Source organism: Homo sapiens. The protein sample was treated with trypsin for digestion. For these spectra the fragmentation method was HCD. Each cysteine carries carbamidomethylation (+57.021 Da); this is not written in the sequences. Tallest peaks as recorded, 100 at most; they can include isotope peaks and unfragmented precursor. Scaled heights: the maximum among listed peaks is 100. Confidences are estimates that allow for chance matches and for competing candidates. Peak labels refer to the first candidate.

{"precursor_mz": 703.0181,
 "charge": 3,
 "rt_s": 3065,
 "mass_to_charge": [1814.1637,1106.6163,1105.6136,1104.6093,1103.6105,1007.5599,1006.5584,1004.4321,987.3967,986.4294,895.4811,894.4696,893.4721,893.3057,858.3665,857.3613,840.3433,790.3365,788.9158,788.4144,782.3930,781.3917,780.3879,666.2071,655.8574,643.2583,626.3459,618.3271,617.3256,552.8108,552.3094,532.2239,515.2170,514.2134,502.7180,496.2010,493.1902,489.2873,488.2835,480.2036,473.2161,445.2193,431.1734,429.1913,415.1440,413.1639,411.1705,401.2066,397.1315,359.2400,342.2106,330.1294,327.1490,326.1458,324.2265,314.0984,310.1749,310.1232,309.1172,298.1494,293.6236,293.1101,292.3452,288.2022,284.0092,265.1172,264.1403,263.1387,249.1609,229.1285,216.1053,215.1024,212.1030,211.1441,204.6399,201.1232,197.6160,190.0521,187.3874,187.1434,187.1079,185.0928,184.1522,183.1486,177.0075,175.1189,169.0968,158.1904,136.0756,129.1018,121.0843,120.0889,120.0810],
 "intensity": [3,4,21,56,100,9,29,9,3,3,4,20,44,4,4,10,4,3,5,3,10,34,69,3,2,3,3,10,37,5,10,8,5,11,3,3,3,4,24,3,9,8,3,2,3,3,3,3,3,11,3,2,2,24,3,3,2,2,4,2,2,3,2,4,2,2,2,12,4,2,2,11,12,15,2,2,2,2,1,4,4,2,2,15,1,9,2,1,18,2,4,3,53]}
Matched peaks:
  120.0810 immonium F
  121.0843 immonium F isotope
  136.0756 immonium Y
  175.1189 y1
  183.1486 int. PL-CO
  184.1522 int. PL-CO isotope
  187.1079 a2
  211.1441 int. PL
  212.1030 int. PN
  215.1024 b2
  216.1053 b2 isotope
  288.2022 y2
  324.2265 int. PLL
  326.1458 int. PNN
  327.1490 int. PNN isotope
  330.1294 b3
  342.2106 y3-NH3
  359.2400 y3
  413.1639 b4-H2O
  431.1734 b4
  473.2161 int. PNNF
  488.2835 y4
  489.2873 y4 isotope
  493.1902 int. YEEA
  514.2134 b5-H2O
  515.2170 b5-H2O isotope
  532.2239 b5
  552.3094 y9++
  552.8108 y9++ isotope
  617.3256 y5
  618.3271 y5 isotope
  780.3879 y6
  781.3917 y6 isotope
  782.3930 y6 2nd isotope
  788.4144 y13++
  788.9158 y13++ isotope
  840.3433 b8-NH3
  857.3613 b8
  858.3665 b8 isotope
  893.4721 y7
  894.4696 y7 isotope
  986.4294 b9-H2O
  987.3967 b9-NH3
  1004.4321 b9
  1006.5584 y8
  1007.5599 y8 isotope
  1103.6105 y9
  1104.6093 y9 isotope
  1105.6136 y9 2nd isotope
  1106.6163 y9 3rd isotope
Candidate sequences:
#1 VN[+0.9840]DTTPNNFPLLYEEALR [99%]
Mods: deamidation on N2
Elemental formula: C94H143N23O32
Error: +2.6 ppm
Matched intensity: 86%
Cleavages seen: 14 of 17
Species: Homo sapiens
Neutral mass: 2106.032 Da